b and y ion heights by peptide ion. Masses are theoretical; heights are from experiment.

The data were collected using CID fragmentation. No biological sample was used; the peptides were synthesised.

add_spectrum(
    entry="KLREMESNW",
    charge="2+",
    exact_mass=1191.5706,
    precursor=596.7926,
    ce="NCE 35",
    mz_values=np.array([205.097, 242.186, 264.169, 319.140, 329.689, 394.210, 398.287, 406.172, 437.726, 476.203, 494.748, 527.330, 535.215, 658.370, 666.255, 787.413, 795.298, 874.445, 951.399, 988.488, 1064.483]),
    intensity_values=np.array([16.7, 2.2, 0.2, 13.9, 0.9, 10.1, 15.4, 13.8, 10.8, 1.9, 100.0, 14.0, 3.5, 23.7, 3.3, 66.7, 2.3, 22.9, 15.3, 42.5, 23.5]),
    label=["y1", "b2", "b4 2+", "y2", "b5 2+", "b6 2+", "b3", "y3", "b7 2+", "y7 2+", "b8 2+", "b4", "y4", "b5", "y5", "b6", "y6", "b7", "y7", "b8", "y8"]
)

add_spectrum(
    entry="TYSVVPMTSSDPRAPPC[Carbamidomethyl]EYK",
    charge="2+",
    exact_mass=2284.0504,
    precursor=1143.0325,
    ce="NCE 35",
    mz_values=np.array([352.150, 451.219, 550.287, 599.249, 647.340, 660.306, 696.302, 711.340, 754.346, 778.380, 793.355, 795.385, 819.866, 864.392, 879.428, 966.460, 967.461, 988.448, 1010.977, 1020.493, 1069.980, 1117.546, 1168.519, 1232.573, 1319.605, 1406.637, 1421.673, 1507.685, 1589.763, 1638.725, 1686.816, 1735.778, 1834.846]),
    intensity_values=np.array([0.7, 1.4, 3.0, 0.7, 0.6, 0.1, 1.0, 0.4, 0.7, 0.8, 3.0, 1.4, 1.0, 2.7, 1.6, 2.0, 3.7, 1.0, 0.7, 1.1, 1.4, 100.0, 12.4, 0.7, 0.6, 1.6, 1.1, 1.1, 0.2, 0.2, 0.2, 8.2, 0.7]),
    label=["b3", "b4", "b5", "y4", "b6", "y11 2+", "y5", "b13 2+", "y13 2+", "b7", "y6", "b15 2+", "y14 2+", "y7", "b8", "b9", "y17 2+", "b18 2+", "y18 2+", "y8", "b19 2+", "y9", "b11", "y10", "y11", "y12", "b13", "y13", "b15", "y14", "b16", "y15", "y16"]
)

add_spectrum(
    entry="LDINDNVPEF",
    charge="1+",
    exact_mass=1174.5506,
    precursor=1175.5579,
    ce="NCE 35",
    mz_values=np.array([342.202, 392.182, 456.245, 491.250, 571.272, 605.293, 685.315, 720.320, 784.384, 834.363, 881.436, 947.447, 1010.479]),
    intensity_values=np.array([0.1, 2.9, 1.2, 1.6, 3.2, 1.1, 2.3, 0.8, 100.0, 1.1, 0.9, 0.8, 9.6]),
    label=["b3", "y3", "b4", "y4", "b5", "y5", "b6", "y6", "b7", "y7", "b8", "y8", "b9"]
)